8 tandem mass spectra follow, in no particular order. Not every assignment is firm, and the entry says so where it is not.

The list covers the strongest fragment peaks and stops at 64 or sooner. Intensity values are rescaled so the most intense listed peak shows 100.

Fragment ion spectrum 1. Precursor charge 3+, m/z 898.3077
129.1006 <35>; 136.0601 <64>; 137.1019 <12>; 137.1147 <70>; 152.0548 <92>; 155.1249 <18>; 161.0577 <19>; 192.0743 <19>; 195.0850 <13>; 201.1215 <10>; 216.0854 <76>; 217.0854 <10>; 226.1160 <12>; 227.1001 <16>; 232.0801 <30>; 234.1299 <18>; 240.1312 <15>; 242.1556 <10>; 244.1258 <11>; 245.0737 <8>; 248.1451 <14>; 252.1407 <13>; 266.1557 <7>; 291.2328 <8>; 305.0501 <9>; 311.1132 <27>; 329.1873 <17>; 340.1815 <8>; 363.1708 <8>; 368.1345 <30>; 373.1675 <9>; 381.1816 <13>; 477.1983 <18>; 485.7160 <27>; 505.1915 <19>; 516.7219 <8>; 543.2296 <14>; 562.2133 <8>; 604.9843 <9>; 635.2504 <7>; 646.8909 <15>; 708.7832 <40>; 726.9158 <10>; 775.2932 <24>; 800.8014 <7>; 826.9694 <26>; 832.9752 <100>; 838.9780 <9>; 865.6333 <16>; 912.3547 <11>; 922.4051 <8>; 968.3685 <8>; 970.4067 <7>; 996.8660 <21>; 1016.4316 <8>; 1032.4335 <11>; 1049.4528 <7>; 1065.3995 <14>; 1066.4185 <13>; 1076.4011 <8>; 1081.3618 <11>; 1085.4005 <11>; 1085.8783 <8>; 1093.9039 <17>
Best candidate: [Acetyl]-MHGHGGYDS[Phospho]DFS[Phospho]DDER[Label:13C(6)15N(4)]C[Carbamidomethyl]GESSK[Label:13C(6)15N(2)] (confidence 95%)
Interpreted peaks:
137.1147,y1-H2O
708.7832,y12-H3PO4^2
368.1345,b3
311.1132,b2
485.7160,y8^2
505.1915,b4
155.1249,y1
477.1983,y8-NH3^2
329.1873,y3
865.6333,p-H3PO4^3
543.2296,y9^2
1081.3618,b10-H3PO4
242.1556,y2
562.2133,b5
635.2504,y11-H3PO4^2

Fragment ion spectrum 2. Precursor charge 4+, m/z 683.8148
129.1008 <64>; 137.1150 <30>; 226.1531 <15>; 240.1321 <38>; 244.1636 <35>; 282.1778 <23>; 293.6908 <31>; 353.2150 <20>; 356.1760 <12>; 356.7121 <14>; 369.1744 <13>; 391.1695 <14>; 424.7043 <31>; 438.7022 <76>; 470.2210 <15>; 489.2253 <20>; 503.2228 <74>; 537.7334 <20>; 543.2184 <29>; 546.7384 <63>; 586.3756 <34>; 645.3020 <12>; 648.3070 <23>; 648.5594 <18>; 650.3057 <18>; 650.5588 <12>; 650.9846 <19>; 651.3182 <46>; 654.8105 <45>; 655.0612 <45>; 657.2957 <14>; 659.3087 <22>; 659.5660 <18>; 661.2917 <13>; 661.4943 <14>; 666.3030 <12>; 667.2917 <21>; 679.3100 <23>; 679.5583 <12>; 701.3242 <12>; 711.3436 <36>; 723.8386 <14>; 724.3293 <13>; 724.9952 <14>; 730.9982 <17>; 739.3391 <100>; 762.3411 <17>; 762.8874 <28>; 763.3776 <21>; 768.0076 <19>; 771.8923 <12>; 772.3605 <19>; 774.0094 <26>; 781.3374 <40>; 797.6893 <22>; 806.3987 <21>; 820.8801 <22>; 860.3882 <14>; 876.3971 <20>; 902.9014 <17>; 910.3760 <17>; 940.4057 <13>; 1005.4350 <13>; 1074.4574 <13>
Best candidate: DR[Label:13C(6)15N(4)]TC[Carbamidomethyl]PVHESPSGIDTSETS[Phospho]PK[Label:13C(6)15N(2)]APR[Label:13C(6)15N(4)] (confidence 70%); or DR[Label:13C(6)15N(4)]TC[Carbamidomethyl]PVHESPSGIDTS[Phospho]ETSPK[Label:13C(6)15N(2)]APR[Label:13C(6)15N(4)] (confidence 15%); or DR[Label:13C(6)15N(4)]TC[Carbamidomethyl]PVHESPSGIDTSET[Phospho]SPK[Label:13C(6)15N(2)]APR[Label:13C(6)15N(4)] (confidence 10%); or DR[Label:13C(6)15N(4)]TC[Carbamidomethyl]PVHESPSGIDT[Phospho]SETSPK[Label:13C(6)15N(2)]APR[Label:13C(6)15N(4)] (confidence 5%)
The peaks do not settle the modification site.
Interpreted peaks (first sequence):
739.3391,b6
438.7022,b7^2
503.2228,b8^2
546.7384,b9^2
655.0612,y23^4
711.3436,a6
586.3756,y5
293.6908,y5^2
543.2184,b4
282.1778,y2
679.3100,p-H2O^4
820.8801,y15^2
667.2917,b12^2
353.2150,y3
876.3971,b7
537.7334,b9-H2O^2
772.3605,y14^2
470.2210,internal-PSGID
723.8386,b13^2
1074.4574,b9-H2O
1005.4350,b8
724.3293,b13^2+i
679.5583,p-NH3^4
771.8923,y15-H3PO4^2

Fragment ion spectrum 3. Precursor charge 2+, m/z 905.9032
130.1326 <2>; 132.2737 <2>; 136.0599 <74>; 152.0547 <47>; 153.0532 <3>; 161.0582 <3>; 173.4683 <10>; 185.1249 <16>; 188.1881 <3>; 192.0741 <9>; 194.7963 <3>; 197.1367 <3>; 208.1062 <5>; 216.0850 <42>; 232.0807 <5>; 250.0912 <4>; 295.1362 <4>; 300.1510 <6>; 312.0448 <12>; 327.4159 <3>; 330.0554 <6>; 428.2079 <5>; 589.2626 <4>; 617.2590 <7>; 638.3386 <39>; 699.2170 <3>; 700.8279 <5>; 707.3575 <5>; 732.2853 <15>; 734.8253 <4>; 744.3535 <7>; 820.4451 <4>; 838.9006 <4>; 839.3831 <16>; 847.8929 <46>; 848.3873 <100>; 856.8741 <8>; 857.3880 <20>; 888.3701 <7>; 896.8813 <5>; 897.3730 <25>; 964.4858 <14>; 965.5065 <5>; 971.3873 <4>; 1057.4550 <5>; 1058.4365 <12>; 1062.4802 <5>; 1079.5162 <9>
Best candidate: QPSPSHDGSLS[Phospho]PLQDR[Label:13C(6)15N(4)] (confidence 99%)
Interpreted peaks:
638.3386,y5
897.3730,p-NH3^2
185.1249,y1
732.2853,b7-NH3
964.4858,y9-H3PO4
1079.5162,y10-H3PO4
744.3535,y14-H3PO4^2
617.2590,b6-NH3
300.1510,y2
208.1062,b2-H2O
700.8279,y13-H3PO4^2
428.2079,y3
1062.4802,y9
707.3575,y6-H3PO4
896.8813,p-H2O^2
820.4451,y7-H3PO4
589.2626,y10^2
295.1362,b3-H2O

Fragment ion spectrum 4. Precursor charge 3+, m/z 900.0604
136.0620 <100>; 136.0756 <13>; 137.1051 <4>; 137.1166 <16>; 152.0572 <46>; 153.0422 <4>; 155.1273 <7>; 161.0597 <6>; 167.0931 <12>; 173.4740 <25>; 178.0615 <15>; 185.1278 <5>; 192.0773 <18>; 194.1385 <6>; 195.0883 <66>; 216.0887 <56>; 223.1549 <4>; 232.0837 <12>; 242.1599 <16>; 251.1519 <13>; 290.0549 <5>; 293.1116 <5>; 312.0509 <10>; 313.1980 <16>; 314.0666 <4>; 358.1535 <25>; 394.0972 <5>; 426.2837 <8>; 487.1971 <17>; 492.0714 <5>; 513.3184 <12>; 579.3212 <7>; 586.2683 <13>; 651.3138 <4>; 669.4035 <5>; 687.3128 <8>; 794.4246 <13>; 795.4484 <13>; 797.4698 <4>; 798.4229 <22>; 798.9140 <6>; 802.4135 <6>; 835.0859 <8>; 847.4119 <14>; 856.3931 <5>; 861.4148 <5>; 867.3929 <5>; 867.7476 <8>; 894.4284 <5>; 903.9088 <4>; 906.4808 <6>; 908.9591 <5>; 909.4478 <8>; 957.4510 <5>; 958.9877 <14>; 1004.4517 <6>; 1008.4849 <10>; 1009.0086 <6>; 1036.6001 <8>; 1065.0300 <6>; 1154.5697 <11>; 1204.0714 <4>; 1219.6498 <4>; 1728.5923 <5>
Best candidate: GHYEVTGS[Phospho]DDETGK[Label:13C(6)15N(2)]LQGS[Phospho]GVSLASK[Label:13C(6)15N(2)] (confidence 85%); or GHYEVTGSDDET[Phospho]GK[Label:13C(6)15N(2)]LQGS[Phospho]GVSLASK[Label:13C(6)15N(2)] (confidence 15%)
The peaks do not settle the modification site.
Interpreted peaks (first sequence):
195.0883,b2
358.1535,b3
487.1971,b4
242.1599,y2
137.1166,y1-H2O
313.1980,y3
136.0756,Imm-Y
795.4484,y9-H3PO4
586.2683,b5
513.3184,y5
167.0931,a2
1036.6001,y11-H3PO4
426.2837,y4
687.3128,b6
155.1273,y1
1004.4517,y10-NH3
957.4510,y19-H3PO4^2
894.4284,y17^2
867.3929,p-H3PO4^3
669.4035,y7

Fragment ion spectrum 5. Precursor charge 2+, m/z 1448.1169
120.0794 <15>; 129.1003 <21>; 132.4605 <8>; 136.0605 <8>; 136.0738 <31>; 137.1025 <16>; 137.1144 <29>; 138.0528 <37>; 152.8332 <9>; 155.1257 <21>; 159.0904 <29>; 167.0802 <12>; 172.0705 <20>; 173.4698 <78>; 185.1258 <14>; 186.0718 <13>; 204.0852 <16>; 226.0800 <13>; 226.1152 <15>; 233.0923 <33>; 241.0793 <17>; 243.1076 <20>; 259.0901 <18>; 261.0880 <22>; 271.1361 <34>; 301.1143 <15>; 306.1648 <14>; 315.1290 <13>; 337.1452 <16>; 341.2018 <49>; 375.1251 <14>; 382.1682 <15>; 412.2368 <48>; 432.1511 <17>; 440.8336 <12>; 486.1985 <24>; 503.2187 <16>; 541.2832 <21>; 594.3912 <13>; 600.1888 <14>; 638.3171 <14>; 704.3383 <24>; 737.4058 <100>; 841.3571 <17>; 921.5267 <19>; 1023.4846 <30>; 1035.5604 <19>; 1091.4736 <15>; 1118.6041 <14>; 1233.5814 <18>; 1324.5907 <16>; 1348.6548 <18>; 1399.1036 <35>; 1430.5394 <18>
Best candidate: no confident match

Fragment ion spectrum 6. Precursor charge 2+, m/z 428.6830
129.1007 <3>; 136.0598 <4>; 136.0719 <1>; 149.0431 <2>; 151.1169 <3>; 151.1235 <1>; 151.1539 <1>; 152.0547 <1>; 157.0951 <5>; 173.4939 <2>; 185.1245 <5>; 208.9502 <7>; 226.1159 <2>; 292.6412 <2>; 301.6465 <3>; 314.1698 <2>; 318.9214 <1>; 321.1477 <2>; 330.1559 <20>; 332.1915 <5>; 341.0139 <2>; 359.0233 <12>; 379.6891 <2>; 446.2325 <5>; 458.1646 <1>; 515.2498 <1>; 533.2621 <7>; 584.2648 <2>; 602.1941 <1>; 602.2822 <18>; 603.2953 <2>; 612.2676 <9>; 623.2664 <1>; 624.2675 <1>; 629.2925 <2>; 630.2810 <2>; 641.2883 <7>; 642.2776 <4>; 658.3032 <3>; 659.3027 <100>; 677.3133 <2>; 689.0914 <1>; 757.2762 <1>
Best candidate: VGS[Phospho]SNFR[Label:13C(6)15N(4)] (confidence 98%)
Interpreted peaks:
659.3027,y6-H3PO4
330.1559,y6-H3PO4^2
602.2822,y5-H3PO4
533.2621,y4
157.0951,b2
185.1245,y1
446.2325,y3
332.1915,y2
129.1007,a2
301.6465,y5-H3PO4^2
379.6891,p-H3PO4^2
603.2953,y5-H3PO4+i
226.1159,b3-H3PO4
515.2498,y4-H2O
757.2762,y6

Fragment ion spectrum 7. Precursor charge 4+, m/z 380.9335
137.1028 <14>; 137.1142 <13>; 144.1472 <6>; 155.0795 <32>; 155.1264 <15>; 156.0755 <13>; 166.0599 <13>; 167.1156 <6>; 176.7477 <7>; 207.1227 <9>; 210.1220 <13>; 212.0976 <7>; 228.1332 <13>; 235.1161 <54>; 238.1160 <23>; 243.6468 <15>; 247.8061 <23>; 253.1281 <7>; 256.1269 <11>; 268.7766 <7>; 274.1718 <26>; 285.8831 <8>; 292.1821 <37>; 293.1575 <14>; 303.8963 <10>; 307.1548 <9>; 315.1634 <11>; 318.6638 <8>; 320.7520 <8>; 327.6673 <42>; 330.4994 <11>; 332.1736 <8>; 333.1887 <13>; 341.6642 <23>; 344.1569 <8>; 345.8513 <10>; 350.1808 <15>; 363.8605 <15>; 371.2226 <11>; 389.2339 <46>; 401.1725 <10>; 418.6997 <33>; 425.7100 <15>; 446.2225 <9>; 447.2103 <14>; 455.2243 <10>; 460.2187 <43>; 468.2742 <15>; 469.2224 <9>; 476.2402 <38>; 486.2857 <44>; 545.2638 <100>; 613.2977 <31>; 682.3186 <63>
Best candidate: S[Phospho]PR[Label:13C(6)15N(4)]PDHPGTPPHK[Label:13C(6)15N(2)] (confidence 99%)
Interpreted peaks:
545.2638,b5-H3PO4
682.3186,b6-H3PO4
235.1161,internal-HP
389.2339,y3
486.2857,y4
476.2402,internal-PR[Label:13C(6)15N(4)]PD
292.1821,y2
418.6997,b8-H3PO4^2
155.0795,internal-PG
613.2977,internal-PR[Label:13C(6)15N(4)]PDH
274.1718,y2-H2O
247.8061,y7^3
238.1160,internal-PGT-H2O
341.6642,b6-H3PO4^2
155.1264,y1
243.6468,y4^2
468.2742,y4-H2O
333.1887,b3-H3PO4
137.1142,y1-H2O
371.2226,y3-H2O
256.1269,internal-PGT
469.2224,b9-H3PO4^2
207.1227,internal-HP-CO
332.1736,internal-PPH

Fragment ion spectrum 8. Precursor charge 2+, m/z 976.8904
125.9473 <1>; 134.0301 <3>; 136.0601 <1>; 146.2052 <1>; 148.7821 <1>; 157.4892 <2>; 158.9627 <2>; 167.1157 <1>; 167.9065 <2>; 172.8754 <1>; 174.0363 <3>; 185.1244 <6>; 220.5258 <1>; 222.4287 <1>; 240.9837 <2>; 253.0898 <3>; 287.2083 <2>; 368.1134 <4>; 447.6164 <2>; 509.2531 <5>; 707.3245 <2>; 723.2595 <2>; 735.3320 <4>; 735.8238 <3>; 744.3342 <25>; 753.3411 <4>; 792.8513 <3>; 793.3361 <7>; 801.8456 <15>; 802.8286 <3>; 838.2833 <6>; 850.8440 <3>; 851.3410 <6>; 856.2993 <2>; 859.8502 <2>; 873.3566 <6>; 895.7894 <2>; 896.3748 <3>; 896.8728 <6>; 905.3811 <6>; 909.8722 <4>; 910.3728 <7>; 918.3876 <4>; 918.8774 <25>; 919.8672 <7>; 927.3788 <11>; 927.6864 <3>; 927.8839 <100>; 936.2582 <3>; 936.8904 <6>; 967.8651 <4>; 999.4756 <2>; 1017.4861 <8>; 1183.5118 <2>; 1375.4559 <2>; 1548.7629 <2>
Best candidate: none found

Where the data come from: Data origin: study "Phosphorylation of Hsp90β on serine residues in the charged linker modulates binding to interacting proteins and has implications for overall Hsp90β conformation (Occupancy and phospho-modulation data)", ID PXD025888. The sample originates from Homo sapiens. Mass spectrometer: Orbitrap Fusion.